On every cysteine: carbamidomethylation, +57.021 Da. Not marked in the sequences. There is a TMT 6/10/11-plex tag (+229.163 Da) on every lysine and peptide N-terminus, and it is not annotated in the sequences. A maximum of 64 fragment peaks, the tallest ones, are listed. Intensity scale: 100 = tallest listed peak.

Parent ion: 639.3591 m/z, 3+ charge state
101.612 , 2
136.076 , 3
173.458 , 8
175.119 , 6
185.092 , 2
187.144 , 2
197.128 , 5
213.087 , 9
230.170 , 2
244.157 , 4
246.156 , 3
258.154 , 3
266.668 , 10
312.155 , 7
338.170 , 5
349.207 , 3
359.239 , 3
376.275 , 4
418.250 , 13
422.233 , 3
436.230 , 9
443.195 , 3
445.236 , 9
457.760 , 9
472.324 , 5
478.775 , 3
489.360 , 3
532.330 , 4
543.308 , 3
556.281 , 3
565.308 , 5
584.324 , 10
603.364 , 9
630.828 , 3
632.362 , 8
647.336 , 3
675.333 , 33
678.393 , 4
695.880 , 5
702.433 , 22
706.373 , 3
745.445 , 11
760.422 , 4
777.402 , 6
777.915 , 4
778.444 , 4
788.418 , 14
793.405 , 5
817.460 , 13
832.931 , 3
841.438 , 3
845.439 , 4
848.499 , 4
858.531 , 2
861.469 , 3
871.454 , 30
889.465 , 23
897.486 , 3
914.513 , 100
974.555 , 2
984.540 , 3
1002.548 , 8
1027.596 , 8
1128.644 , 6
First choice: TSPCLTLPDVMLLAR
Match probability: 99%
PTMs: only the fixed ones; Chemical formula: C81[13C]4H147N20[15N]O24S2; Monoisotopic mass: 1915.0474 Da; Error: +4.2 ppm; Cleavages seen: 12 of 14; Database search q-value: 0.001; Organism: Homo sapiens; Measured neutral mass: 1915.055 Da
Peaks accounted for: 175.119: y1 | 185.092: internal SP | 213.087: internal PD | 230.170: tag ion | 246.156: y2 | 312.155: internal PDV | 359.239: y3 | 418.250: b2 | 443.195: internal PDVM | 457.760: y8^2 | 472.324: y4 | 556.281: internal PDVML | 603.364: y5 | 647.336: a4 | 675.333: b4 | 702.433: y6 | 760.422: a5 | 788.418: b5 | 817.460: y7 | 861.469: a6 | 871.454: b6-H2O | 889.465: b6 | 897.486: y8-NH3 | 914.513: y8 | 974.555: a7 | 984.540: b7-H2O | 1002.548: b7 | 1027.596: y9 | 1128.644: y10

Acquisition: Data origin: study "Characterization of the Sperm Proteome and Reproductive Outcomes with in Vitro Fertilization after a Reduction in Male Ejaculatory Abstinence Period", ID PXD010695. The sample is from Homo sapiens. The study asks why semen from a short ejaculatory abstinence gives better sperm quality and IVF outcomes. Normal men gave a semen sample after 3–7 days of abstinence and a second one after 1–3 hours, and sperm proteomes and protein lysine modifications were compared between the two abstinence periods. Digestion was done with trypsin. Spectra were recorded on Orbitrap Fusion using HCD fragmentation.